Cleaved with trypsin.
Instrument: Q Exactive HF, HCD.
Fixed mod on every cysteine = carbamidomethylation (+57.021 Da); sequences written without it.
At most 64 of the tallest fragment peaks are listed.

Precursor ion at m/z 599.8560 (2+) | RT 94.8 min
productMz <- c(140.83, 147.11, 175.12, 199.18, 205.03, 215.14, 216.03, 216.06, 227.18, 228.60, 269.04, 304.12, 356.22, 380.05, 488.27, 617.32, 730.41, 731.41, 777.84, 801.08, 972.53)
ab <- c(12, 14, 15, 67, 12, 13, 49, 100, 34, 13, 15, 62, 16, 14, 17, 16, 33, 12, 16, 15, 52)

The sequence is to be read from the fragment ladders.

Precursor record: m/z 599.8560 | charge 2+ | neutral mass 1197.697 Da.

Take water plus a proton (19.018) as the start and read the y series from the C-terminus:
y1 175.12: +156.10 = R
y ion 617.32: +442.20 = a gap (residues unknown)
y ion 730.41: +113.09 = L/I
y ion 972.53: +242.12 = maybe E + L/I, or K + N, or N + Q; order not shown
Delta mass, final y ion to intact peptide (MH+): 226.17 = possibly L/I + L/I

b-ion ladder, read starting at the N-terminus, from a single proton (1.007):
b2 227.18: +226.17 = possibly L/I + L/I
b3 356.22: +129.04 = E

From b 356.22, y 730.41 and the neutral mass: 113.08 = L/I

The steps fix [226.17]ELL[442.20]R, where a mass stands for residues that they leave open. Each L may be isoleucine.

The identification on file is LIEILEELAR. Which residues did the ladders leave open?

Gap 226.17 -> LI (226.168)
Gap 442.20 -> EELA (442.206)
Its calculated mass is 1197.697 Da, and the precursor gives 1197.697.

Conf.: very strong, 99%
Marked peaks: {"175.12": "y1", "199.18": "a2", "227.18": "b2", "356.22": "b3", "617.32": "y5", "730.41": "y6", "972.53": "y8"}